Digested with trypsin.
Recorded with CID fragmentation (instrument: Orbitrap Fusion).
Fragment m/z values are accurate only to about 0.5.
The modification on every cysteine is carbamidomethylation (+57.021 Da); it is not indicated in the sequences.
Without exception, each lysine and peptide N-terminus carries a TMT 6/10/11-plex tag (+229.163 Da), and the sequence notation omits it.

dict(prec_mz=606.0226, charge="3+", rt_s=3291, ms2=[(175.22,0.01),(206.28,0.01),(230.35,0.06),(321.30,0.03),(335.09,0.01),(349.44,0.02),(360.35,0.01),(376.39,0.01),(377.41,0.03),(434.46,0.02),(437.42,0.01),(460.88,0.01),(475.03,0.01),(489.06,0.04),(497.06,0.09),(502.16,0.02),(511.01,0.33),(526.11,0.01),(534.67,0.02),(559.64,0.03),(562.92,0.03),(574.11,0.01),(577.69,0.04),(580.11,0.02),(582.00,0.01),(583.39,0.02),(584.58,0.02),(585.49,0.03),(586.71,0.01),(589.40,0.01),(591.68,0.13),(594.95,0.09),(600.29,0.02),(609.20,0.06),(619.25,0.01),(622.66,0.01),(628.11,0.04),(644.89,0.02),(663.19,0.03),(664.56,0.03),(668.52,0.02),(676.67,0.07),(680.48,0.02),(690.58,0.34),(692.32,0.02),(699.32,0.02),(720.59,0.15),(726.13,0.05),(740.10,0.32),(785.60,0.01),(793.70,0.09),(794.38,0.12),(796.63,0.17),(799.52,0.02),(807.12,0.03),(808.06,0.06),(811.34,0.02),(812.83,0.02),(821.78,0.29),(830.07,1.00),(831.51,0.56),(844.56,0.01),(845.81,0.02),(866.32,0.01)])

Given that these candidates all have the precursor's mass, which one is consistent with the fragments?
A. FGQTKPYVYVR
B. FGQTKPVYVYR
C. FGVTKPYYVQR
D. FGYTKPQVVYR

The answer is B, FGQTKPVYVYR.

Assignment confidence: 99%
Interpreted peaks: {"321.30": "y2-NH3", "377.41": "b1", "511.01": "b5(2+)", "559.64": "b6(2+)", "577.69": "y7(2+)", "609.20": "b7(2+)", "628.11": "y8(2+)", "690.58": "b8(2+)", "720.59": "y10(2+)", "740.10": "b9(2+)", "796.63": "y6", "821.78": "b10(2+)"}